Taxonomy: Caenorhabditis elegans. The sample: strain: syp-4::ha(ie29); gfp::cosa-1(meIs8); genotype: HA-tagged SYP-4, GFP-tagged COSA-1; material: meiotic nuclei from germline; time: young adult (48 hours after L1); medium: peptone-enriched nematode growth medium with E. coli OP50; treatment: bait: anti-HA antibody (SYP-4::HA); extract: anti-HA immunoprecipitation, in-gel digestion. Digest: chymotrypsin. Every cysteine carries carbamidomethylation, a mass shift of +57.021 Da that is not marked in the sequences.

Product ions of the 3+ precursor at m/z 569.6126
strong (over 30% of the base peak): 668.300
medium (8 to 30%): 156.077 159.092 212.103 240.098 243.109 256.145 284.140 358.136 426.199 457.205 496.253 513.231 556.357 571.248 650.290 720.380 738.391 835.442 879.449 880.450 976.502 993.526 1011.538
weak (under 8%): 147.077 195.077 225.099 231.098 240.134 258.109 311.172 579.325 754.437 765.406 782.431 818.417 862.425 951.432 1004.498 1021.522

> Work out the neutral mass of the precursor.
With 1.00728 as the proton mass, (m/z − 1.00728) × 3 = 1705.816 Da.

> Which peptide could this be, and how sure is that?
EQGKAKNPWPNVDSH [firm]

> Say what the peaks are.
156.08 y1; 159.09 Imm-W; 212.10 int. NP; 225.10 y2-H2O; 240.10 b2-H2O; 243.11 y2; 256.15 int. PW-CO; 258.11 b2; 284.14 int. PW; 311.17 int. PNV; 358.14 y3; 426.20 b4-NH3; 457.21 y4; 496.25 b5-H2O; 513.23 int. PNVDS; 571.25 y5; 650.29 y6-H2O; 668.30 y6; 738.39 b7-H2O; 835.44 b8-H2O; 951.43 y8; 1021.52 b9-H2O